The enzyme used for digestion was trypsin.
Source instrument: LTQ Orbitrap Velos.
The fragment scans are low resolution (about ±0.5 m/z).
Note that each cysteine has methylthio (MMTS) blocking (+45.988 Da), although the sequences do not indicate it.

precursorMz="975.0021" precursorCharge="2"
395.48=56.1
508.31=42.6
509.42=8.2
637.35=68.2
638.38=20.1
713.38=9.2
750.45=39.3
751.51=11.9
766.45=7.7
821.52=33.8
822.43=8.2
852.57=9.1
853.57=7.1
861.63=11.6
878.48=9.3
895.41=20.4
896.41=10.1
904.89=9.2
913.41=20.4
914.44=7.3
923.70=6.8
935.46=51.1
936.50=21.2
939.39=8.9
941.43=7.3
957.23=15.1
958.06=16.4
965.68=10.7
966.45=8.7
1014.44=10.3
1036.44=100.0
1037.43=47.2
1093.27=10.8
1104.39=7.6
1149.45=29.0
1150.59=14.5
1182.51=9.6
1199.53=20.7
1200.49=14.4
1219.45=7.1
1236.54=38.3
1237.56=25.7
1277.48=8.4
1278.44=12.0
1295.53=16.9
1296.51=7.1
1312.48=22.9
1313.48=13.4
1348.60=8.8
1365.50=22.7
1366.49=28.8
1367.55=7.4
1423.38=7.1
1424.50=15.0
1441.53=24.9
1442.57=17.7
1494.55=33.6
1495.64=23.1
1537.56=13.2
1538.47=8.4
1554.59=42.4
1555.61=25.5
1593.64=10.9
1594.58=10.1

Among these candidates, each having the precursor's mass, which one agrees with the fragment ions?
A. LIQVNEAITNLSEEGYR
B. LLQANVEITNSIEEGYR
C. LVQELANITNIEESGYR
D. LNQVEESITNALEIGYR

Option D: LNQVEESITNALEIGYR. How many b and y ions does each candidate match? 7 for A, 7 for B, 5 for C and 20 for D.

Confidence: 0.99
Explained peaks:
ion	m/z
y3	395.48
y4	508.31
y4 M+1	509.42
y5	637.35
y5 M+1	638.38
b6	713.38
y6	750.45
y6 M+1	751.51
y7	821.52
y7 M+1	822.43
y15(2+)	861.63
b8-H2O	895.41
b8	913.41
b8 M+1	914.44
y8	935.46
y8 M+1	936.50
b9	1014.44
y9	1036.44
y9 M+1	1037.43
y10	1149.45
y10 M+1	1150.59
b11-NH3	1182.51
b11	1199.53
b11 M+1	1200.49
y11-NH3	1219.45
y11	1236.54
y11 M+1	1237.56
b12-NH3	1295.53
b12-NH3 M+1	1296.51
b12	1312.48
b12 M+1	1313.48
y12-NH3	1348.60
y12	1365.50
b13-NH3	1424.50
b13	1441.53
b13 M+1	1442.57
y13	1494.55
y13 M+1	1495.64
b14-NH3	1537.56
b14-NH3 M+1	1538.47
b14	1554.59
b14 M+1	1555.61
y14 or b15-H2O	1593.64